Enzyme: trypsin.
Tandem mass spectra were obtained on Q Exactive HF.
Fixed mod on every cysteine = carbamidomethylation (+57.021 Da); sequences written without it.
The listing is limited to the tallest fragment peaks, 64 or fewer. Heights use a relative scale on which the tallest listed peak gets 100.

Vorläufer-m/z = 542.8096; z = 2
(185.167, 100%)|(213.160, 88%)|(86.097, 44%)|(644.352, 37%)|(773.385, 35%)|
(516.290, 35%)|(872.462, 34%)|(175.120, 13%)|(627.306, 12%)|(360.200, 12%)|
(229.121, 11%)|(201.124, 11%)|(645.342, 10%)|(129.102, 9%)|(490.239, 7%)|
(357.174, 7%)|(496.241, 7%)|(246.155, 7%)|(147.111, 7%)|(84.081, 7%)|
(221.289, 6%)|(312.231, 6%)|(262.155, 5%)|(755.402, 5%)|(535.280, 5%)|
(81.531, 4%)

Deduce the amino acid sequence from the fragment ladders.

Precursor m/z 542.8096 at 2+ works out to 1083.605 Da neutral mass.

y ions read from the C-terminal end; the starting point is water plus a proton (19.018):
y1 175.120: +156.102 = R
y2 246.155: +71.035 = A
y3 360.200: +114.045 = N
y 516.290: +156.090 = a gap, perhaps R, or G + V
y 644.352: +128.062 = Q
y 773.385: +129.033 = E
y 872.462: +99.077 = V
MH+ minus the last y ion: 212.15 = a gap, perhaps L/I + V

b series from the N-terminal end, starting value H+ (1.007):
b2 213.160: +212.153 = a gap, perhaps L/I + V
b3 312.231: +99.071 = V

That gives [212.153]VEQ[156.090]NAR; these steps do not settle the rest.

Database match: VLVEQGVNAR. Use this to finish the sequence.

- VL: calculated 212.152, observed 212.153
- GV: calculated 156.090, observed 156.090
The whole peptide comes to 1083.604 Da, against 1083.605 measured.

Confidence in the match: confident, 99%
Ion assignments: Imm-L/I (86.097) | y1 (175.120) | a2 (185.167) | int. VE-CO (201.124) | b2 (213.160) | int. VE (229.121) | y2 (246.155) | b3 (312.231) | y3 (360.200) | y5 (516.290) | y6 (644.352) | y7 (773.385) | y8 (872.462)